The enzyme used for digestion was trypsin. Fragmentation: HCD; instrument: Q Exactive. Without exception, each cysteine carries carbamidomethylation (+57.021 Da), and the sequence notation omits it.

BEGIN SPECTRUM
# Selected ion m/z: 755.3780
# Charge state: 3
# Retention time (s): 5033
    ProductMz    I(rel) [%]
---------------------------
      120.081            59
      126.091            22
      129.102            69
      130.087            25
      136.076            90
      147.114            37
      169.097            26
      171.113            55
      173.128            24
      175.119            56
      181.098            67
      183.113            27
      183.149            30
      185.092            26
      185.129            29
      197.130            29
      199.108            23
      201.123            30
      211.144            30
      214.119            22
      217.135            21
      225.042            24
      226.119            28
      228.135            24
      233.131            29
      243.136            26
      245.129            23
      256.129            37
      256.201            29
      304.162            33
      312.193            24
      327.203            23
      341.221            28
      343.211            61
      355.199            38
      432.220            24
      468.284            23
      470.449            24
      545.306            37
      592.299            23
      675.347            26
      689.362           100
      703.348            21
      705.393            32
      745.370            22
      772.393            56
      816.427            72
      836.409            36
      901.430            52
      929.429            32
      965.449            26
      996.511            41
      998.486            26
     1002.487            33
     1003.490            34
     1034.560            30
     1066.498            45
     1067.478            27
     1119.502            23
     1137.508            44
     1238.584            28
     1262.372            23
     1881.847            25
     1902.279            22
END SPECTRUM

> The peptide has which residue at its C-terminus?
Arginine, i.e. R.

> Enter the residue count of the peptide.
21 amino acid residues.

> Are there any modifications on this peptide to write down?
Yes. To report: oxidation on M15.

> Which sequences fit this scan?
IPSAVGYQPTLATEM[Oxidation]GSLQER (confidence 0.99)

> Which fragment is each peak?
| m/z | ion |
|---|---|
| 689.36 | y6+ |
| 136.08 | immonium Y |
| 816.43 | b8+ |
| 175.12 | y1+ |
| 772.39 | y7-CH4SO+ |
| 1066.50 | y9+ |
| 1137.51 | y10+ |
| 996.51 | b10-H2O+ |
| 355.20 | internal PSAV |
| 545.31 | y4+ |
| 256.13 | internal PSA |
| 836.41 | y7+ |
| 1003.49 | y9-CH4SO+ isotope |
| 1002.49 | y9-CH4SO+ |
| 304.16 | y2+ |
| 183.15 | a2+ |
| 211.14 | b2+ |
| 965.45 | y8+ |
| 228.14 | internal AVG |
| 432.22 | y3+ |
| 312.19 | internal PTL |
| 1119.50 | y10-H2O+ |
| 468.28 | b5+ |

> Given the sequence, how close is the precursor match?
theoretical_mz=755.3791; error=-1.4 ppm.

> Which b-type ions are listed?
b2, b5 and b8.

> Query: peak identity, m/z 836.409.
Ion: y7+. m/z: 836.409. Corresponds to the last 7 residues (MGSLQER), charge 1+.

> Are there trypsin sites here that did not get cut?
Zero missed sites.